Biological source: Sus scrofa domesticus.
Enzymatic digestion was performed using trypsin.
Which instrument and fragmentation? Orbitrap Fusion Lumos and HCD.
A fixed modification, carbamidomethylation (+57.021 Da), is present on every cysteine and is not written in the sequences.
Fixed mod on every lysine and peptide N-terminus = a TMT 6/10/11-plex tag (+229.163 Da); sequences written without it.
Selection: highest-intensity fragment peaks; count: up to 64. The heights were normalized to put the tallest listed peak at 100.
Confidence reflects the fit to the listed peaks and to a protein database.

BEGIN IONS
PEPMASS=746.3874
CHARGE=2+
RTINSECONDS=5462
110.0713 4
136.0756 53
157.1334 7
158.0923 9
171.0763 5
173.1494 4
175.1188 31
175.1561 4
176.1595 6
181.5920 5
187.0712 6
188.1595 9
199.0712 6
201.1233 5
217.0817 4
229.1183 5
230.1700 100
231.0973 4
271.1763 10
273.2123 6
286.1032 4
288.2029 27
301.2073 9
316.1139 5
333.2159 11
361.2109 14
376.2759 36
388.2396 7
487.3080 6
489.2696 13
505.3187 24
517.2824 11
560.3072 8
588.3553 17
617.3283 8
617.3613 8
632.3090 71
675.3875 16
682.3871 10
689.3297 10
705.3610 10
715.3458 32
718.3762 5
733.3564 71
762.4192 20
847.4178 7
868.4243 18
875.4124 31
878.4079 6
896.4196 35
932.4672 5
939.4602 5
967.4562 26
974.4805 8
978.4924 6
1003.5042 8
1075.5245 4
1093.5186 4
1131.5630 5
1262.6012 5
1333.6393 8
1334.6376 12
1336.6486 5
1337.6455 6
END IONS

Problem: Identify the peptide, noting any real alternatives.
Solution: MQAGEEVTELR, firm

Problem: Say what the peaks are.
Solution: 175.1188 (y1), 288.2029 (y2), 617.3613 (y5), 932.4672 (y8), 1003.5042 (y9), 1131.5630 (y10), 361.2109 (b1), 489.2696 (b2), 560.3072 (b3), 617.3283 (b4), 875.4124 (b6), 974.4805 (b7), 1075.5245 (b8), 158.0923 (y1-NH3), 271.1763 (y2-NH3), 333.2159 (a1), 847.4178 (a6), 316.1139 (int. GEE), 230.1700 (whole tag)
Apparently also in the isolation window: ASEDTYALDSESSM(+15.99)EK/3 at m/z 746.36, with 376.2759 (y1), 388.2396 (b2), 505.3187 (y2), 517.2824 (b3), 632.3090 (b4), 733.3564 (b5), 896.4196 (b6), 967.4562 (b7)